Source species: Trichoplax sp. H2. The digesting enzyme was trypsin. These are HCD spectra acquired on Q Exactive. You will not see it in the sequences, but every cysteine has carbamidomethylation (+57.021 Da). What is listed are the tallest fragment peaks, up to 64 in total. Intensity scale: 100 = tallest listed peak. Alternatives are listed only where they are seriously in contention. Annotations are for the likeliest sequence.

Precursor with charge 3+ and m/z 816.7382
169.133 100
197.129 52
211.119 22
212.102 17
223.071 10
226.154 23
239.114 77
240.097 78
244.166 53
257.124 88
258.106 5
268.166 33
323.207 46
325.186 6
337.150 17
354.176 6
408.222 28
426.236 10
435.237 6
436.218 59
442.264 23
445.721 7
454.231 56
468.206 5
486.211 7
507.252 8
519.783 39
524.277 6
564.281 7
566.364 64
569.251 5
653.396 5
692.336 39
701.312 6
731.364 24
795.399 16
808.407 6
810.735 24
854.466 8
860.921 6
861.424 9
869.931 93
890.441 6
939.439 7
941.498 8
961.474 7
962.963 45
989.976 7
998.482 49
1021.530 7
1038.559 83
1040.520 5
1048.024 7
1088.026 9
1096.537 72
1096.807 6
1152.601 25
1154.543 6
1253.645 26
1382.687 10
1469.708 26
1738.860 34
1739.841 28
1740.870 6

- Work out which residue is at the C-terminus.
  Residue: lysine (K).

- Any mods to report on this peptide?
  No, there is none to report.

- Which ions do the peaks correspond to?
  internal PV-CO (169.13) | internal PV (197.13) | internal NP (212.10) | y2-H2O (226.15) | b2-H2O (239.11) | b2-NH3 (240.10) | y2 (244.17) | b2 (257.12) | internal AGE (258.11) | internal PVA (268.17) | internal PPK (323.21) | internal QPV (325.19) | b3-NH3 (337.15) | b3 (354.18) | b4-H2O (435.24) | b4-NH3 (436.22) | internal PVAGE (454.23) | b5-NH3 (507.25) | y10++ (519.78) | b5 (524.28) | b6-NH3 (564.28) | y5 (566.36) | y6 (653.40) | b7-H2O (692.34) | y22+++ (731.36) | precursor-H2O+++ (810.74) | y8 (854.47) | y17-H2O++ (860.92) | y17-NH3++ (861.42) | y17++ (869.93) | b9-H2O (890.44) | y9 (941.50) | b10-H2O (961.47) | y19++ (962.96) | y20-NH3++ (989.98) | y20++ (998.48) | y10-NH3 (1021.53) | y10 (1038.56) | y21++ (1048.02) | y22-NH3++ (1088.03) | y22++ (1096.54) | y11 (1152.60) | y12 (1253.65) | y13 (1382.69) | y14 (1469.71) | y17 (1738.86)

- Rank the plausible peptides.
  QQPVAGEPTASETNPSSNSPPKPK (secure)